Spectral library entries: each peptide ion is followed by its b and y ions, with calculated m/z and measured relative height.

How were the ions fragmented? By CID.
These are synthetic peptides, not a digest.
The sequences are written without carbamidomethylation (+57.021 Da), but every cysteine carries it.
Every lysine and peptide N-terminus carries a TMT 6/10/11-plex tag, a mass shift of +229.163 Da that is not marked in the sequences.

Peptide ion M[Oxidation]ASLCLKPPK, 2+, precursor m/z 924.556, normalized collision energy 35
1472.837, int 2 "b9"
1471.907, int 8 "y9"
1400.870, int 5 "y8"
1375.784, int 2 "b8"
1313.838, int 3 "y7"
1278.731, int 83 "b7"
1200.754, int 7 "y6"
1040.723, int 5 "y5"
927.639, int 6 "y4"
808.389, int 8 "b5"
736.922, int 1 "b9^2"
736.457, int 5 "y9^2"
700.939, int 2 "y8^2"
688.396, int 2 "b8^2"
657.423, int 3 "y7^2"
648.359, int 5 "b4"
639.869, int 7 "b7^2"
600.881, int 3 "y6^2"
570.381, int 100 "y3"
535.275, int 1 "b3"
473.328, int 10 "y2"
448.243, int 1 "b2"
377.206, int 4 "b1"
376.276, int 27 "y1"

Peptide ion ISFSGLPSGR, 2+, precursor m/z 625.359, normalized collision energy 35
1075.599, int 11 "b9"
1018.577, int 6 "b8"
931.545, int 1 "b7"
907.463, int 100 "y9"
834.492, int 91 "b6"
820.431, int 23 "y8"
721.408, int 34 "b5"
673.363, int 22 "y7"
664.387, int 8 "b4"
586.331, int 13 "y6"
577.355, int 12 "b3"
529.309, int 3 "y5"
430.286, int 15 "b2"
416.225, int 24 "y4"
343.254, int 30 "b1"
232.140, int 2 "y2"

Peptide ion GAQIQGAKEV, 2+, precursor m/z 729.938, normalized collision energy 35
1212.746, int 3 "b8"
1101.646, int 5 "y8"
973.588, int 18 "y7"
860.504, int 22 "y6"
855.489, int 10 "b7"
784.451, int 7 "b6"
732.445, int 1 "y5"
675.424, int 11 "y4"
671.398, int 100 "b9^2"
606.877, int 34 "b8^2"
604.387, int 16 "y3"
599.371, int 25 "b4"
586.845, int 4 "y9^2"
487.298, int 8 "y7^2"
486.287, int 35 "b3"
358.229, int 5 "b2"

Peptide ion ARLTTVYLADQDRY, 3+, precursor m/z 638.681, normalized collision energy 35
1147.704, int 2 "b8"
1043.479, int 6 "y8"
1034.620, int 6 "b7"
880.416, int 48 "y7"
871.556, int 22 "b6"
807.418, int 3 "y13^2"
788.930, int 57 "b12^2"
772.488, int 3 "b5"
767.332, int 30 "y6"
731.417, int 10 "b11^2"
729.367, int 3 "y12^2"
696.295, int 13 "y5"
672.825, int 3 "y11^2"
671.440, int 2 "b4"
667.388, int 100 "b10^2"
622.301, int 11 "y10^2"
609.874, int 33 "b9^2"
581.268, int 49 "y4"
574.355, int 32 "b8^2"
570.393, int 6 "b3"
522.243, int 2 "y8^2"
517.813, int 38 "b7^2"
457.308, int 3 "b2"
453.209, int 95 "y3"
436.282, int 10 "b6^2"
386.748, int 6 "b5^2"
338.182, int 19 "y2"
301.207, int 3 "b1"
285.700, int 2 "b3^2"

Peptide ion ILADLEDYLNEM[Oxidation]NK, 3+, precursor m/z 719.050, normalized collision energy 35
1518.789, int 2 "b11"
1389.746, int 7 "b10"
1275.703, int 45 "b9"
1162.619, int 50 "b8"
999.556, int 100 "b7"
993.524, int 11 "y6"
906.948, int 5 "y13^2"
884.529, int 25 "b6"
880.440, int 59 "y5"
850.406, int 5 "y12^2"
814.887, int 45 "y11^2"
766.397, int 27 "y4"
757.374, int 7 "y10^2"
755.486, int 20 "b5"
700.832, int 48 "y9^2"
642.402, int 43 "b4"
637.354, int 61 "y3"
636.311, int 14 "y8^2"
578.797, int 9 "y7^2"
527.375, int 9 "b3"
497.265, int 20 "y6^2"
490.319, int 70 "y2"
456.338, int 9 "b2"
440.723, int 23 "y5^2"
383.702, int 5 "y4^2"
376.276, int 45 "y1"
343.254, int 7 "b1"
319.181, int 7 "y3^2"

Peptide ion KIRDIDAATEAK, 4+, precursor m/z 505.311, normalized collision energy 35
819.477, int 3 "y6"
786.461, int 16 "b10^2"
721.940, int 24 "b9^2"
700.512, int 2 "b2"
677.403, int 6 "y4"
671.416, int 58 "b8^2"
635.898, int 11 "b7^2"
600.379, int 11 "b6^2"
576.355, int 20 "y3"
548.322, int 49 "b11^3"
542.866, int 13 "b5^2"
524.643, int 100 "b10^3"
486.324, int 14 "b4^2"
481.629, int 60 "b9^3"
447.947, int 44 "b8^3"
447.313, int 67 "y2"
424.268, int 8 "b7^3"
400.589, int 42 "b6^3"
376.276, int 46 "y1"
339.205, int 6 "y4^2"
324.552, int 7 "b4^3"
224.160, int 3 "y2^2"

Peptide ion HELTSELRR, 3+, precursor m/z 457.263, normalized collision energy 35
1039.562, int 2 "b7"
926.478, int 14 "b6"
797.435, int 2 "b5"
761.426, int 4 "y6"
710.403, int 7 "b4"
660.379, int 6 "y5"
609.356, int 30 "b3"
598.335, int 83 "b8^2"
573.347, int 6 "y4"
520.285, int 6 "b7^2"
502.280, int 11 "y8^2"
496.272, int 52 "b2"
463.743, int 5 "b6^2"
444.304, int 17 "y3"
437.759, int 100 "y7^2"
399.221, int 9 "b5^2"
381.217, int 23 "y6^2"
367.229, int 23 "b1"
355.705, int 11 "b4^2"
331.220, int 5 "y2"
330.693, int 8 "y5^2"
305.182, int 20 "b3^2"
287.177, int 3 "y4^2"
248.639, int 19 "b2^2"
222.656, int 39 "y3^2"
184.118, int 1 "b1^2"
175.119, int 32 "y1"

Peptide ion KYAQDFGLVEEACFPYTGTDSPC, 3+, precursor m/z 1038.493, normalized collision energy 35
1902.788, int 1 "y17"
1732.683, int 2 "y15"
1633.615, int 5 "y14"
1504.572, int 3 "y13"
1480.856, int 1 "b9"
1468.215, int 1 "b22^2"
1419.688, int 84 "b21^2"
1381.788, int 1 "b8"
1375.529, int 13 "y12"
1318.659, int 12 "b19^2"
1304.492, int 11 "y11"
1268.704, int 8 "b7"
1239.624, int 37 "b17^2"
1189.101, int 38 "b16^2"
1144.462, int 20 "y10"
1107.569, int 2 "b15^2"
1064.614, int 3 "b5"
1059.042, int 100 "b14^2"
997.393, int 69 "y9"
985.508, int 79 "b13^2"
949.587, int 12 "b4"
905.493, int 58 "b12^2"
900.340, int 4 "y8"
869.974, int 45 "b11^2"
821.529, int 2 "b3"
805.453, int 25 "b10^2"
750.491, int 1 "b2"
740.932, int 28 "b9^2"
737.277, int 8 "y7"
691.398, int 10 "b8^2"
636.229, int 5 "y6"
634.856, int 8 "b7^2"
606.345, int 5 "b6^2"
587.428, int 2 "b1"
532.811, int 4 "b5^2"
363.133, int 2 "y3"

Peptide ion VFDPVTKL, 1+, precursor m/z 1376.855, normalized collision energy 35
1245.761, int 17 "b7"
1048.624, int 9 "y7"
901.556, int 5 "y6"
888.503, int 3 "b6"
787.455, int 14 "b5"
786.529, int 100 "y5"
689.476, int 1 "y4"
591.334, int 30 "b3"
590.407, int 9 "y3"
489.360, int 3 "y2"
476.307, int 1 "b2"

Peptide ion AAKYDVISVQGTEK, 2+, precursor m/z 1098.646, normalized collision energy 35
1896.084, int 5 "y13"
1825.047, int 3 "y12"
1821.016, int 18 "b13"
1691.973, int 4 "b12"
1590.926, int 5 "b11"
1533.904, int 22 "b10"
1467.789, int 20 "y11"
1405.846, int 13 "b9"
1306.777, int 12 "b8"
1304.726, int 15 "y10"
1219.745, int 33 "b7"
1189.699, int 67 "y9"
1106.661, int 17 "b6"
1090.631, int 10 "y8"
1007.593, int 100 "b5"
977.547, int 43 "y7"
948.546, int 17 "y13^2"
913.027, int 9 "y12^2"
911.012, int 7 "b13^2"
892.566, int 11 "b4"
890.514, int 15 "y6"
846.490, int 2 "b12^2"
795.966, int 1 "b11^2"
791.446, int 17 "y5"
767.456, int 3 "b10^2"
729.502, int 17 "b3"
663.387, int 23 "y4"
653.892, int 1 "b8^2"
606.366, int 5 "y3"
505.318, int 5 "y2"
376.276, int 12 "y1"
372.244, int 2 "b2"

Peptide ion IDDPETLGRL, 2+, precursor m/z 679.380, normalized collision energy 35
1015.505, int 3 "y9"
1013.535, int 1 "b7"
900.451, int 9 "b6"
799.404, int 6 "b5"
785.452, int 100 "y7"
670.361, int 6 "b4"
613.833, int 11 "b9^2"
573.308, int 98 "b3"
559.356, int 7 "y5"
458.309, int 14 "y4"
343.254, int 3 "b1"

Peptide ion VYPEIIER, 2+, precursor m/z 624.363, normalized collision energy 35
1073.608, int 66 "b7"
944.565, int 41 "b6"
919.488, int 100 "y7"
831.481, int 65 "b5"
756.425, int 70 "y6"
718.397, int 90 "b4"
659.372, int 5 "y5"
589.355, int 5 "b3"
530.330, int 86 "y4"
492.302, int 56 "b2"
460.248, int 2 "y7^2"
417.246, int 7 "y3"
330.190, int 6 "y5^2"
329.239, int 50 "b1"
304.162, int 3 "y2"
175.119, int 3 "y1"

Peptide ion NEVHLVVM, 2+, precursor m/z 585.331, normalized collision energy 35
921.536, int 4 "b6"
822.467, int 6 "b5"
709.383, int 5 "b4"
697.407, int 1 "y6"
572.324, int 3 "b3"
510.806, int 89 "b7^2"
473.256, int 3 "b2"
461.279, int 100 "y4"
411.737, int 54 "b5^2"
355.195, int 20 "b4^2"
249.127, int 2 "y2"